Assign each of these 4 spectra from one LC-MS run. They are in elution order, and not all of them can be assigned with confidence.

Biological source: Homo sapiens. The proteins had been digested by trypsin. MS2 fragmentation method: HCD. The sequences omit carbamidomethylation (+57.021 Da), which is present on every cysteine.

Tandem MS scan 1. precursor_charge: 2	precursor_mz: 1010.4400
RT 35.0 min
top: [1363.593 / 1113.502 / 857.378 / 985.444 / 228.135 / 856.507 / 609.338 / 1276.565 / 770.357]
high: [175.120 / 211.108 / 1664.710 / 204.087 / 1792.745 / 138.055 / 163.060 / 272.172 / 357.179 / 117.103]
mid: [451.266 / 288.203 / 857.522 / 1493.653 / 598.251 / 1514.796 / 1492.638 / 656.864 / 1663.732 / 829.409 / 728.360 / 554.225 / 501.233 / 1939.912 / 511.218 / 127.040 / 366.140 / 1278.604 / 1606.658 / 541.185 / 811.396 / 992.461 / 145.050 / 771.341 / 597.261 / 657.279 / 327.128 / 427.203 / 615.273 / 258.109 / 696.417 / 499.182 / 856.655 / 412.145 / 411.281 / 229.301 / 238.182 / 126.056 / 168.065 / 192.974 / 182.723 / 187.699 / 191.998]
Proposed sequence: VQEGNESYQQ(+0.98)SCGTYLR - 0.98
Elemental formula: C83H126N24O33S | Error: +0.7 ppm | Matched intensity: 46% | Protein match: B-cell antigen receptor complex-associated protein alpha chain (CD79A, P11912) | Residues whose order the peaks leave open: V1-Q2, G4-N5, Q10-C12, G13-T14
Ions assigned:
  175.120 y1
  211.108 b2-NH3
  228.135 b2
  258.109 int. QE
  288.203 y2
  357.179 b3
  451.266 y3
  511.218 b5-NH3
  609.338 y5
  657.279 b6
  985.444 y8
  1113.502 y9
  1276.565 y10
  1363.593 y11
  1492.638 y12
  1493.653 y12 isotope
  1792.745 y15

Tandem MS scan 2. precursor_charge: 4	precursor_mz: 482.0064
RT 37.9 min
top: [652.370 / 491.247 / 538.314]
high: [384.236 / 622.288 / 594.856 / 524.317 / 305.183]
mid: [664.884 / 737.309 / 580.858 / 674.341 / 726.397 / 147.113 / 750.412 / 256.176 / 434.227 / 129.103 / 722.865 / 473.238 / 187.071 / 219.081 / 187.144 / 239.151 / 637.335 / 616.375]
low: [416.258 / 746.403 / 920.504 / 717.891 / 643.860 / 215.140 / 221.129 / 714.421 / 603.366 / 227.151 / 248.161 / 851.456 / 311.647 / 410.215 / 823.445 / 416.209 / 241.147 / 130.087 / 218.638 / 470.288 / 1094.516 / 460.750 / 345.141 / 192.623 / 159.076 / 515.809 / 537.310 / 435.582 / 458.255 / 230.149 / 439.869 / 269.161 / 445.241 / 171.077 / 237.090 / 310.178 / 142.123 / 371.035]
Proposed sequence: VRQPPPRPFLDMGEGTK - 0.99
Elemental formula: C85H137N25O24S | Error: -1.2 ppm | Matched intensity: 77% | Protein match: B-cell antigen receptor complex-associated protein alpha chain (CD79A, P11912) | Residues whose order the peaks leave open: V1-R2, P6-R7, P8-F9
Ions assigned:
  129.103 y1-H2O
  130.087 y1-NH3
  147.113 y1
  159.076 int. GT
  187.071 int. GE
  192.623 b3 2+
  230.149 y2-H2O
  239.151 b2-NH3
  241.147 b4 2+
  248.161 y2
  256.176 b2
  305.183 y3
  311.647 y6 2+
  345.141 int. GEGT
  384.236 b3
  416.258 b7 2+
  434.227 y4
  473.238 y5-H2O
  491.247 y5
  538.314 b9 2+
  594.856 b10 2+
  622.288 y6
  643.860 b11-NH3 2+
  652.370 b11 2+
  674.341 y12 2+
  717.891 b12 2+
  722.865 y13 2+
  726.397 int. PRPFLD
  737.309 y7
  746.403 b13 2+
  1094.516 y10

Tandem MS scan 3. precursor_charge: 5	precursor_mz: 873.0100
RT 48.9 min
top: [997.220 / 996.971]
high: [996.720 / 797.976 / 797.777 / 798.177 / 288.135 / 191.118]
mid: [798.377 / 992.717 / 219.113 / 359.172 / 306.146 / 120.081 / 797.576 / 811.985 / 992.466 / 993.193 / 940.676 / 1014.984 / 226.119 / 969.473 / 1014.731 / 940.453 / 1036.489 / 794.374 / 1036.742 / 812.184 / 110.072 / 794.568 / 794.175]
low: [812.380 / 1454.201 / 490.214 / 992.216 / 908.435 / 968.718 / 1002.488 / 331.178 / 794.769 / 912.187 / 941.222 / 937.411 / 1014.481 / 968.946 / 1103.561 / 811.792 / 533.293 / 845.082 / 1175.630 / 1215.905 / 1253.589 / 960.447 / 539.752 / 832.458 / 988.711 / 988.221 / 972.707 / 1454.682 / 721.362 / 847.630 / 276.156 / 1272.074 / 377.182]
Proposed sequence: AFSAPQNSESQAHVSGGGDDSSRPTVWYHETLEWLKEEK with an M+1 precursor - 0.80; AFSAPQNSESQ(+0.98)AHVSGGGDDSSRPTVWYHETLEWLKEEK - 0.10
The extra dalton could be deamidation or an isotope peak.
Protein match: DNA mismatch repair protein Msh6 (MSH6, P52701)
Ions assigned (top candidate):
  110.072 imm. H
  120.081 imm. F
  191.118 a2
  219.113 b2
  276.156 y2
  288.135 b3-H2O
  306.146 b3
  359.172 b4-H2O
  377.182 b4
  533.293 y4
  721.362 y11 2+
  794.374 y12-NH3 2+
  832.458 y6
  845.082 y20 3+
  940.453 y24 3+
  969.473 y25 3+
  1002.488 y26 3+
  1175.630 y9
  1253.589 y33 3+
  1454.682 b14

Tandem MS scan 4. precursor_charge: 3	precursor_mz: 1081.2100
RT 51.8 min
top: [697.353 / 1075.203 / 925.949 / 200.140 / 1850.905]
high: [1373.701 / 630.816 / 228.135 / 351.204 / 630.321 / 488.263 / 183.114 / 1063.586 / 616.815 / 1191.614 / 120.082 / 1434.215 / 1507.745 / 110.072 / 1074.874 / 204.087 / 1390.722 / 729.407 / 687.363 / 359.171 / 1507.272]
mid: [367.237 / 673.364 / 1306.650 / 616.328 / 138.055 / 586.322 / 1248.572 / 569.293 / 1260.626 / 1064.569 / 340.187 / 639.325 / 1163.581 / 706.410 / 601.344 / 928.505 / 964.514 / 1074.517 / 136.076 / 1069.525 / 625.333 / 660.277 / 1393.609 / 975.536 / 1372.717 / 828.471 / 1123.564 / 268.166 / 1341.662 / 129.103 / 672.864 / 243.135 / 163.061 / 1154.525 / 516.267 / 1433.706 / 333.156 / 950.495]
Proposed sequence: QVFGQTTIHQHIPFNWDSEFVQLHFGK with an M+1 precursor - 0.90
Elemental formula: C152H214N40O40 | Matched intensity: 57% | Protein match: Electrogenic aspartate/glutamate antiporter SLC25A13, mitochondrial (SLC25A13, Q9UJS0) | Residues whose order the peaks leave open: Q1-V2, G4-H11, P13-W16, S18-E19, F25-K27
Ions assigned:
  110.072 imm. H
  120.082 imm. F
  129.103 y1-H2O
  200.140 a2
  228.135 b2
  333.156 int. FGQ
  351.204 y3
  359.171 int. PFN
  488.263 y4
  516.267 int. IHQH
  601.344 y5
  630.321 b11-H2O 2+
  630.816 b11-NH3 2+
  639.325 b11 2+
  660.277 int. PFNWD
  687.363 b12-NH3 2+
  729.407 y6
  828.471 y7
  925.949 y15 2+
  975.536 y8
  1074.874 precursor-H2O 3+
  1075.203 precursor-NH3 3+
  1123.564 b10-NH3
  1191.614 y10
  1260.626 b11-NH3
  1306.650 y11
  1372.717 b12-H2O
  1373.701 b12-NH3
  1390.722 b12
  1433.706 y24 2+
  1434.215 y24 2+ isotope
  1850.905 y15